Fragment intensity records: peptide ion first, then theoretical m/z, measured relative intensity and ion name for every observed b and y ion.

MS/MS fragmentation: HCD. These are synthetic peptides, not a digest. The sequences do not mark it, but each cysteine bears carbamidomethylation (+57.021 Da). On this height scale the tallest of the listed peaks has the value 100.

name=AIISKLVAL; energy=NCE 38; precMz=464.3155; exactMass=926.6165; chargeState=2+
#MZ	I (%)	annotation
132.102	75	y1
185.128	100	b2
203.139	46	y2
298.213	12	b3
302.207	5	y3
385.245	9	b4
415.292	5	y4
543.386	17	y5
626.424	21	b6
630.419	40	y6
725.492	8	b7
743.503	14	y7
END

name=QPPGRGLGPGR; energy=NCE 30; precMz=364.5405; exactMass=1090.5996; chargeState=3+
#MZ	I (%)	annotation
165.100	2	y3^2
175.119	7	y1
232.140	2	y2
329.193	5	y3
356.714	9	y7^2
385.225	14	y8^2
386.215	11	y4
433.751	100	y9^2
482.278	4	y10^2
499.299	1	y5
556.320	6	y6
END

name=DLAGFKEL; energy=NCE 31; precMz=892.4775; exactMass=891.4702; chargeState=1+
#MZ	I (%)	annotation
229.118	23	b2
300.155	33	b3
357.177	100	b4
389.239	82	y3
504.245	46	b5
593.329	19	y5
664.366	27	y6
761.383	93	b7
END

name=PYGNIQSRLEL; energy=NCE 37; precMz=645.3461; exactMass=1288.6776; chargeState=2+
#MZ	I (%)	annotation
132.102	3	y1
261.123	18	b2
318.145	12	b3
432.188	13	b4
458.735	3	b8^2
530.330	4	y4
545.272	3	b5
617.362	17	y5
745.420	35	y6
858.504	19	y7
972.547	15	y8
1029.569	100	y9
1158.590	1	b10
1192.632	64	y10
END